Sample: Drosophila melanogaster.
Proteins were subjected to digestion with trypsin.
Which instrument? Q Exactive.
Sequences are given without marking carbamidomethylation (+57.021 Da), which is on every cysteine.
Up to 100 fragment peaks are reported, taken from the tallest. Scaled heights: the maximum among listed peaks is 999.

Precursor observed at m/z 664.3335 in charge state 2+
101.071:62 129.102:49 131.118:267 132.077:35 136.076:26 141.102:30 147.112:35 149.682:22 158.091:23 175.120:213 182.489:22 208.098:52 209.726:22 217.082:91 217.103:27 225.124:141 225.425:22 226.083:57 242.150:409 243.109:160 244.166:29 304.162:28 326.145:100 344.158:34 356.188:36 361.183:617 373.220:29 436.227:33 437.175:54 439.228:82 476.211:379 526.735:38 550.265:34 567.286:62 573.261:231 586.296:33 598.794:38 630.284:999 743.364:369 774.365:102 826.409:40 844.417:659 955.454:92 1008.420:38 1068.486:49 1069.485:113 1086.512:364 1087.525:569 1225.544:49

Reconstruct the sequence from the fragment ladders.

For the precursor at m/z 664.3335 in charge state 2+, the neutral mass is 1326.652 Da.

y series read C-terminus first; origin at water plus a proton (19.018):
y1 175.120: +156.102 = R
y2 304.162: +129.042 = E
y3 361.183: +57.021 = G
y4 476.211: +115.028 = a mass that would fit D
y5 573.261: +97.050 = P
y6 630.284: +57.023 = G
y7 743.364: +113.080 = L/I
y8 844.417: +101.053 = T
y10 1086.512: +242.095 = a gap that fits N + Q (order open)
Spacing between the final y ion and MH+: 241.15 = a gap that fits L/I + Q (order open)

Beginning at a proton (1.007), read the b ions from the N-terminus:
b2 242.150: +241.143 = a gap that fits L/I + Q (order open)
b3 356.188: +114.038 = N

Across the two ladders, b 356.188 to the complement of y 844.417: 128.06 = Q

The steps fix {241.143}NQTLGP{115.028}GER, where a mass stands for residues that they leave open. L is written for L/I.

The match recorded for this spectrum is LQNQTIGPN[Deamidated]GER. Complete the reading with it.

LQ weighs 241.143, for the gap of 241.143.
N[Deamidated] weighs 115.027, for the gap of 115.028.
Peptide mass: 1326.653 Da (calculated).

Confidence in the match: confident, 99%
Interpreted peaks: 101.071 is immonium Q; 158.091 is y1-NH3; 175.120 is y1; 225.124 is b2-NH3; 242.150 is b2; 243.109 is int QN; 304.162 is y2; 344.158 is y3-NH3; 356.188 is b3; 361.183 is y3; 476.211 is y4; 567.286 is b5-H2O; 573.261 is y5; 598.794 is y11-H2O^2; 630.284 is y6; 743.364 is y7; 826.409 is y8-H2O; 844.417 is y8; 955.454 is y9-NH3; 1069.485 is y10-NH3; 1086.512 is y10